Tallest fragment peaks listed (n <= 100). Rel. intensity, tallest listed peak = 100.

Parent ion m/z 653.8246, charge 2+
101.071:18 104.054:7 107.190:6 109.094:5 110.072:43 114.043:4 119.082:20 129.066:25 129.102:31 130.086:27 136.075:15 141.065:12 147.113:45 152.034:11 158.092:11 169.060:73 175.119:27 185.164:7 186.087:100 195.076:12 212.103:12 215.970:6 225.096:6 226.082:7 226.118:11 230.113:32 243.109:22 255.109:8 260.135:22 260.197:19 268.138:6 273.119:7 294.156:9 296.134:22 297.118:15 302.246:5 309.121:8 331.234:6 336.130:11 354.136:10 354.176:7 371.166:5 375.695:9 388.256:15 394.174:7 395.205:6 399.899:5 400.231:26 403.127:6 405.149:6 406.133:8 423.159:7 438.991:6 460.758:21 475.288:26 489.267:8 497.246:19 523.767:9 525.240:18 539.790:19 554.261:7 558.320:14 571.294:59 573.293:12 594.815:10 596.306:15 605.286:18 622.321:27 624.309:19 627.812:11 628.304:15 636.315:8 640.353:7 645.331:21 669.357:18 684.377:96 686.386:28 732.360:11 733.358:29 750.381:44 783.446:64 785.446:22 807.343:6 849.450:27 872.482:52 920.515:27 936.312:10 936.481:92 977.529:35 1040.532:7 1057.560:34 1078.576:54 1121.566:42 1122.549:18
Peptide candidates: {"GQGQSVQM[Oxidation]SGAIK": 0.99}
Mods: oxidation on M8; Theoretical neutral mass: 1305.6347 Da; Share of listed intensity explained: 45%; Bond coverage: 11 of 12; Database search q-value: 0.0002; Protein match: TBC1 domain family member 5 (TBC1D5, Q92609); Position in protein: 685-697; Organism: Homo sapiens; Measured neutral mass: 1305.635 Da; Residues the ladder does not order: G1-Q2
Peaks accounted for: 147.113 y1+ +K, 260.197 y2+ +I, 331.234 y3+ +A, 388.256 y4+ +G, 475.288 y5+ +S, 622.321 y6+ +M[Oxidation], 750.381 y7+ +Q, 375.695 y7++, 849.450 y8+ +V, 936.481 y9+ +S, 1121.566 y11+ +GQ, 186.087 b2+ +GQ, 243.109 b3+ +G, 371.166 b4+ +Q, 129.102 y1-H2O+, 130.086 y1-NH3+, 558.320 y6-CH4SO+, 686.386 y7-CH4SO+, 733.358 y7-NH3+, 785.446 y8-CH4SO+, 872.482 y9-CH4SO+, 523.767 y10-H2O++, 1057.560 y11-CH4SO+, 169.060 b2-NH3+, 225.096 b3-H2O+, 226.082 b3-NH3+, 158.092 a2+, 255.109 internal GQS-H2O, 273.119 internal GQS, 101.071 imm. Q, 104.054 imm. M
Another precursor seems to contribute: TQTGHVLGNPQR, charge 2, m/z 654.35; its peaks: 175.119 y1+, 230.113 b2+, 400.231 y3+, 525.240 b5+, 571.294 y5+, 624.309 b6+, 684.377 y6+, 783.446 y7+, 977.529 y9+, 1078.576 y10+

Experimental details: The specimen is from Homo sapiens. Experimental condition: strain: VCaP; material: prostate cancer cell line. Proteins were cut into peptides with trypsin. Run on Q Exactive Plus, fragmented with HCD.